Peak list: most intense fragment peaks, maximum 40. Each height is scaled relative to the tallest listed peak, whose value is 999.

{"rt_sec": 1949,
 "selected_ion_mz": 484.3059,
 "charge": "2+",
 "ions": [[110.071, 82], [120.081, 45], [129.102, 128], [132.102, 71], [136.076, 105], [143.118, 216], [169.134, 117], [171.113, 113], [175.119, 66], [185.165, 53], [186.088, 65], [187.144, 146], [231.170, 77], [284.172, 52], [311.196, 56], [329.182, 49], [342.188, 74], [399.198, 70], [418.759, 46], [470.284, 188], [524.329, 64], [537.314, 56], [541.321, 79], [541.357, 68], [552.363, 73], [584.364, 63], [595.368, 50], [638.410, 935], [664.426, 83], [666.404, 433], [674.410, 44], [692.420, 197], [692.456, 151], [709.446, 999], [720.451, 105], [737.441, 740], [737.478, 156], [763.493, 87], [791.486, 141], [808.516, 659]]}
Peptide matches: {"GQRKPVAVL": "99%"}
Mods: none | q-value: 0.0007 | Source protein: UAP56-interacting factor (FYTTD1, Q96QD9) | Residues the ladder does not order: G1-Q2
Peak identities:
- 132.102: y1
- 186.088: b2
- 231.170: y2
- 284.172: b5^2
- 342.188: b3
- 418.759: b8^2
- 470.284: b4
- 638.410: a6
- 666.404: b6
- 709.446: a7
- 737.441: b7

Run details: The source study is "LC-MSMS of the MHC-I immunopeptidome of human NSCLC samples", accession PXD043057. The origin of the sample is Homo sapiens. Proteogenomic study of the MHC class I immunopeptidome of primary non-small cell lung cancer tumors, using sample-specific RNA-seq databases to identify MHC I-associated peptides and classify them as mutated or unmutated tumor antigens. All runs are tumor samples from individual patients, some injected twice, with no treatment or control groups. Conditions of this sample: material: lung tumor tissue; clinical group: non-small cell lung carcinoma; extract: MHC class I immunoprecipitation (W6/32), eluted peptides. Undigested sample; no protease applied. The mass spectrometer used for acquisition was orbitrap.